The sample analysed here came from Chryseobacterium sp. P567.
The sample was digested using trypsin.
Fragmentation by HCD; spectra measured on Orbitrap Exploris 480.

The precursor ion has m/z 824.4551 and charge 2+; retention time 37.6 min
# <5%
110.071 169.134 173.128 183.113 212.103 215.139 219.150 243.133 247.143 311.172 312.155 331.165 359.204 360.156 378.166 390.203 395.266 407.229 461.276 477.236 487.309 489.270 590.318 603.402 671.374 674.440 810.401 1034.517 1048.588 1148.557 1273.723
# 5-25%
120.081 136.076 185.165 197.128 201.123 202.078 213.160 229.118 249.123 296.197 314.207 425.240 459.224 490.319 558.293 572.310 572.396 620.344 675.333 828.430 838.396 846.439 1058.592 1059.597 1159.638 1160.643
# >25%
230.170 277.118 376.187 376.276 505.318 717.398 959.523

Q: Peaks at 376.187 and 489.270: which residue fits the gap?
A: A gap of 113.083 fits leucine or isoleucine (L/I), residue mass 113.084.

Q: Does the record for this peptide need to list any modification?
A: Yes, modified as follows: a TMT 6/10/11-plex tag on K12.

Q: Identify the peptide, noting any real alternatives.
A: {"FEVLTVLEPDEK(tmt)": 0.99}

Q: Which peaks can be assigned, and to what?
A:
376.276,y(1)
505.318,y(2)
620.344,y(3)
717.398,y(4)
846.439,y(5)
959.523,y(6)
1058.592,y(7)
1159.638,y(8)
277.118,b(2)
376.187,b(3)
489.270,b(4)
590.318,b(5)
487.309,y(2)-H2O
828.430,y(5)-H2O
572.310,b(5)-H2O
671.374,b(6)-H2O
249.123,a(2)
461.276,a(4)
173.128,int. TV-CO
183.113,int. TV-H2O
185.165,int. VL-CO
197.128,int. LT-H2O
201.123,int. TV
213.160,int. VL
215.139,int. LT
229.118,int. EV
243.133,int. LE
296.197,int. VLT-H2O
314.207,int. VLT
120.081,imm. F
230.170,whole tag
1059.597,y(7) iso1

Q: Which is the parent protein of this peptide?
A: ATP-dependent Clp protease ATP-binding subunit (EU348_11715, A0A411DN71, Chryseobacterium indologenes), residues 342 to 353.

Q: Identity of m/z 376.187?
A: m/z: 376.187 | Ion: b(3) | Description: the first 3 residues (FEV), charge 1+

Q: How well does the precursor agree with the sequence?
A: A theoretical m/z of 824.4558 puts the error at -0.8 ppm.

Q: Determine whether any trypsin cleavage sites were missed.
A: It has none.